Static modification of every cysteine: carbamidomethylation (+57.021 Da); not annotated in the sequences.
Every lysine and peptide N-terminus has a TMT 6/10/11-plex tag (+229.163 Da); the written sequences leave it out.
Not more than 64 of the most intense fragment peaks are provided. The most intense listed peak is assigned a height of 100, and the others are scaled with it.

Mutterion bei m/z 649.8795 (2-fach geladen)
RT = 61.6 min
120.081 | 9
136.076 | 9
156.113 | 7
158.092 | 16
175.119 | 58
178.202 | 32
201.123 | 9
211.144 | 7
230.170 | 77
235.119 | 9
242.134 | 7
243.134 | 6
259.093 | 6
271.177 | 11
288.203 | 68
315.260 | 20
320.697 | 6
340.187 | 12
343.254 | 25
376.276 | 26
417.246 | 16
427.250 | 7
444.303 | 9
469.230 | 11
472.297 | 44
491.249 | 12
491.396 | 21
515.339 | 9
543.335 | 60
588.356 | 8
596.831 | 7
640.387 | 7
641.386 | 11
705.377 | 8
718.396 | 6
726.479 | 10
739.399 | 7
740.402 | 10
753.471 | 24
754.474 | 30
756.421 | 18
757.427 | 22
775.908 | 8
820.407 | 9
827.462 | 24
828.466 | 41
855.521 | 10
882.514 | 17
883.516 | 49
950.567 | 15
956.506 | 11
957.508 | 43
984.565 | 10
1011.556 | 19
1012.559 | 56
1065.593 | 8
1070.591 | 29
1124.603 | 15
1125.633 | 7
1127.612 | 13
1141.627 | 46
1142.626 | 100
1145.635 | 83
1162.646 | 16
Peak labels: 158.092 (y(1)-NH3) | 175.119 (y(1)) | 230.170 (intact tag) | 271.177 (y(2)-NH3) | 288.203 (y(2)) | 315.260 (a(1)) | 340.187 (internal PLE) | 343.254 (b(1)) | 417.246 (y(3)) | 444.303 (a(2)) | 469.230 (internal PLEE) | 472.297 (b(2)) | 515.339 (a(3)) | 543.335 (b(3)) | 640.387 (b(4)) | 739.399 (y(6)-NH3) | 753.471 (b(5)) | 756.421 (y(6)) | 827.462 (y(7)) | 882.514 (b(6)) | 956.506 (y(8)) | 1011.556 (b(7))
Putative IDs:
1) LEAPLEELR	0.99
Modifications: only the fixed ones
Mass error: -0.0 ppm
Explained intensity: 40%
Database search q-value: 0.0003
Protein: 26S proteasome non-ATPase regulatory subunit 5 (Psmd5, Q8BJY1)
Residues: 15-23
Species: Mus musculus
Observed mass: 1297.744 Da

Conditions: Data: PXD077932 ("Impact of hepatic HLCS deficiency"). Organism: Mus musculus. The digesting enzyme was trypsin. The measurements used Orbitrap Fusion Lumos as the mass spectrometer and HCD for fragmentation.